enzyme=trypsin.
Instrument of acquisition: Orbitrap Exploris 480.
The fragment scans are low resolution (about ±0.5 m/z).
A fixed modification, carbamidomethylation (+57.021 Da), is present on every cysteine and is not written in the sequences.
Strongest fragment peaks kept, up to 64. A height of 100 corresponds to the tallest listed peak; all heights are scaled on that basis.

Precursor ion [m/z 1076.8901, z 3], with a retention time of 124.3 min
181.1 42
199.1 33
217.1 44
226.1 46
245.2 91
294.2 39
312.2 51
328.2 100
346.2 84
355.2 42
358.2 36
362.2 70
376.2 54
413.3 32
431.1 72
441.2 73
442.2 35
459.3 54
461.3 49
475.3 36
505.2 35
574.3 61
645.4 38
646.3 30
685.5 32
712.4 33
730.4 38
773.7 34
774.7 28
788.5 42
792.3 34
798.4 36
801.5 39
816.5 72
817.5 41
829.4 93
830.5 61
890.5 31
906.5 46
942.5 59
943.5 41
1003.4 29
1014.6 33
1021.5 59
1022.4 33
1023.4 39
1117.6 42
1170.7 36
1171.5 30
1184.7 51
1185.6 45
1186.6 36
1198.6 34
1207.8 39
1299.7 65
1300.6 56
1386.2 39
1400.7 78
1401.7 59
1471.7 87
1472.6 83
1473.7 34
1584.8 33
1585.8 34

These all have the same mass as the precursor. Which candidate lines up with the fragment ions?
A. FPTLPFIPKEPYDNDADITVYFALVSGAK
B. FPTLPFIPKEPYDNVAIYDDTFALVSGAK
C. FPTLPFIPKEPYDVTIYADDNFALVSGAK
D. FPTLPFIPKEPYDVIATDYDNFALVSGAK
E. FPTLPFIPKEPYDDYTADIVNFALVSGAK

Answer D: FPTLPFIPKEPYDVIATDYDNFALVSGAK.

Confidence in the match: 0.99
Matched peaks: 217.1 [a2] | 245.2 [b2] | 328.2 [b3-18] | 346.2 [b3] | 362.2 [y4] | 441.2 [b4-18] | 459.3 [b4] | 461.3 [y5] | 574.3 [y6] | 645.4 [y7] | 773.7 [b13^2] | 792.3 [y8] | 798.4 [b7-18] | 816.5 [b7] | 817.5 [b7+i] | 906.5 [y9] | 1003.4 [y10-18] | 1021.5 [y10] | 1022.4 [y10+i] | 1023.4 [b18^2] | 1170.7 [b10] | 1171.5 [b10+i] | 1184.7 [y11] | 1185.6 [y11+i] | 1299.7 [y12] | 1300.6 [y12+i] | 1386.2 [y25^2] | 1400.7 [y13] | 1401.7 [y13+i] | 1471.7 [y14] | 1472.6 [y14+i] | 1584.8 [y15] | 1585.8 [y15+i]